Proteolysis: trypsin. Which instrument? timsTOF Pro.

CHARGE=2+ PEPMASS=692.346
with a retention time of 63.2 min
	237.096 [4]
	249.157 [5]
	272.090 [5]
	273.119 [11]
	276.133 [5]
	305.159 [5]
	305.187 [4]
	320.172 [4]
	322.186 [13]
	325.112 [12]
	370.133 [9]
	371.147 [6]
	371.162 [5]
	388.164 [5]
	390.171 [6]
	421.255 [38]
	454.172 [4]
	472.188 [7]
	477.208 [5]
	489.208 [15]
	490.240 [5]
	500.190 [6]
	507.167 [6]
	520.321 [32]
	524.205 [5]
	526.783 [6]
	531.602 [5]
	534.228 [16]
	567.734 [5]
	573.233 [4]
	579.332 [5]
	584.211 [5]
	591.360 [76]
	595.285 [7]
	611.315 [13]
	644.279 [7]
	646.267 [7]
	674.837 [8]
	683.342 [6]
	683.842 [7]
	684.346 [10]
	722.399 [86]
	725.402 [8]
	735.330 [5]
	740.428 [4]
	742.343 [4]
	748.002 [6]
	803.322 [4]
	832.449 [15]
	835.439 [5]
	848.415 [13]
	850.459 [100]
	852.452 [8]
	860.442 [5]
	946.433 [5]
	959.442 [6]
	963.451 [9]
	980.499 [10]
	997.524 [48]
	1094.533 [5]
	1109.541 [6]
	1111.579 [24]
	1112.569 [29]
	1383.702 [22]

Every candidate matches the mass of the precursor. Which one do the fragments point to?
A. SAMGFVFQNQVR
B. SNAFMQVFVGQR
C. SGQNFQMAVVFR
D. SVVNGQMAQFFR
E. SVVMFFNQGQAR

Best fit: C
Matched b and y ion counts: 0 for A, 2 for B, 10 for C, 1 for D and 0 for E.

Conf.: 99%
Explained peaks:
b3: 273.119
int(FQ): 276.133
y2-NH3: 305.159
y2: 322.186
b4-NH3: 370.133
y3: 421.255
y4: 520.321
b5: 534.228
y5: 591.360
b6-H2O: 644.279
precursor-H2O++: 683.342
precursor-H2O++ isotope: 683.842
precursor-H2O++ 2nd isotope: 684.346
y6: 722.399
y7: 850.459
y8-NH3: 980.499
y8: 997.524
y9-NH3: 1094.533
y9: 1111.579